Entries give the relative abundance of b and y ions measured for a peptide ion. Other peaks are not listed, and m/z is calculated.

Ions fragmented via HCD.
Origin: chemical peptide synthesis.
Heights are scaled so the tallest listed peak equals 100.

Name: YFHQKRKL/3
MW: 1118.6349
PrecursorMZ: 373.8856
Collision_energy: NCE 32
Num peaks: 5
405.259 79 y(6)(2+)
416.298 12 y(3)
478.793 38 y(7)(2+)
544.393 44 y(4)
672.452 100 y(5)

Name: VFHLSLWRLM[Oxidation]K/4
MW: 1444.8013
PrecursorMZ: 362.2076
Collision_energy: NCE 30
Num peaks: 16
147.113 37 y(1)
294.148 3 y(2)
375.210 10 y(5)(2+)
384.203 20 b(3)
400.562 100 y(9)(3+)
407.232 2 y(3)
431.752 15 y(6)(2+)
449.585 19 y(10)(3+)
475.268 44 y(7)(2+)
531.810 44 y(8)(2+)
563.333 10 y(4)
600.340 13 y(9)(2+)
749.413 33 y(5)
862.497 13 y(6)
949.529 27 y(7)
1062.613 3 y(8)

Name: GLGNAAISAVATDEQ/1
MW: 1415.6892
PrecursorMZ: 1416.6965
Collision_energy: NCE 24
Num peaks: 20
413.214 2 b(5)
484.251 6 b(6)
492.194 6 y(4)
563.231 11 y(5)
597.336 18 b(7)
662.299 11 y(6)
684.367 16 b(8)
733.336 13 y(7)
755.405 36 b(9)
820.368 65 y(8)
854.473 100 b(10)
925.510 50 b(11)
933.452 22 y(9)
1004.490 12 y(10)
1026.558 33 b(12)
1075.527 7 y(11)
1141.585 41 b(13)
1189.570 2 y(12)
1246.591 13 y(13)
1270.627 50 b(14)

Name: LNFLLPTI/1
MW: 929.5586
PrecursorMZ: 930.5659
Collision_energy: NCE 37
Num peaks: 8
132.102 1 y(1)
228.134 100 b(2)
233.150 7 y(2)
330.202 12 y(3)
375.203 83 b(3)
488.287 4 b(4)
601.371 1 b(5)
799.471 1 b(7)

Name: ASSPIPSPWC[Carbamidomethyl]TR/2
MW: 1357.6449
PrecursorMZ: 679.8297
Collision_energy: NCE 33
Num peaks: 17
159.076 1 b(2)
175.119 2 y(1)
246.108 1 b(3)
276.167 1 y(2)
343.161 4 b(4)
403.684 2 y(6)(2+)
436.197 2 y(3)
452.211 12 y(7)(2+)
456.245 2 b(5)
508.753 1 y(8)(2+)
622.277 1 y(4)
719.329 14 y(5)
806.361 5 y(6)
903.414 100 y(7)
1016.498 4 y(8)
1113.551 8 y(9)
1200.583 1 y(10)

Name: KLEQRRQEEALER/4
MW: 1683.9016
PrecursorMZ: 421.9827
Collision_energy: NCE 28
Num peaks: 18
175.119 3 y(1)
209.126 1 y(3)(2+)
304.162 3 y(2)
356.868 1 b(8)(3+)
371.229 1 b(3)
399.883 1 b(9)(3+)
417.246 3 y(3)
423.562 1 b(10)(3+)
438.901 19 y(10)(3+)
461.256 1 b(11)(3+)
481.915 18 y(11)(3+)
488.283 3 y(4)
504.271 1 b(12)(3+)
519.609 100 y(12)(3+)
599.320 1 b(9)(2+)
617.325 2 y(5)
634.839 1 b(10)(2+)
691.381 1 b(11)(2+)

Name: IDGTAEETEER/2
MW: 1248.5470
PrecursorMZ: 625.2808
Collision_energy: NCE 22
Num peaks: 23
175.119 6 y(1)
229.118 56 b(2)
286.140 15 b(3)
304.162 13 y(2)
387.187 28 b(4)
432.191 3 y(7)(2+)
433.204 11 y(3)
458.225 16 b(5)
482.715 3 y(8)(2+)
511.225 29 y(9)(2+)
534.252 28 y(4)
568.739 21 y(10)(2+)
587.267 11 b(6)
663.294 43 y(5)
716.310 8 b(7)
792.337 74 y(6)
817.357 1 b(8)
863.374 100 y(7)
946.400 5 b(9)
964.422 16 y(8)
1021.443 94 y(9)
1075.443 1 b(10)
1136.470 54 y(10)

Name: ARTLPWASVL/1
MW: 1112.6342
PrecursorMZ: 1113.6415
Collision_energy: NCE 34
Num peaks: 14
228.146 36 b(2)
231.170 4 y(2)
318.202 4 y(3)
329.193 50 b(3)
442.277 50 b(4)
539.330 5 b(5)
575.319 8 y(5)
672.372 100 y(6)
725.409 14 b(6)
785.456 8 y(7)
796.446 18 b(7)
883.478 26 b(8)
982.547 29 b(9)
1042.604 5 y(9)

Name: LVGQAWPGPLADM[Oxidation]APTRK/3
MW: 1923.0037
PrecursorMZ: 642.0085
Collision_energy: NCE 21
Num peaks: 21
147.113 3 y(1)
213.160 36 b(2)
270.181 3 b(3)
360.197 1 y(6)(2+)
398.240 8 b(4)
453.229 1 y(8)(2+)
469.277 9 b(5)
501.314 2 y(4)
558.298 2 y(10)(2+)
586.808 2 y(11)(2+)
635.335 76 y(12)(2+)
655.356 8 b(6)
719.387 3 y(6)
728.374 37 y(13)(2+)
763.893 32 y(14)(2+)
827.922 5 y(15)(2+)
834.414 2 y(7)
856.433 100 y(16)(2+)
905.451 2 y(8)
905.967 4 y(17)(2+)
1269.662 1 y(12)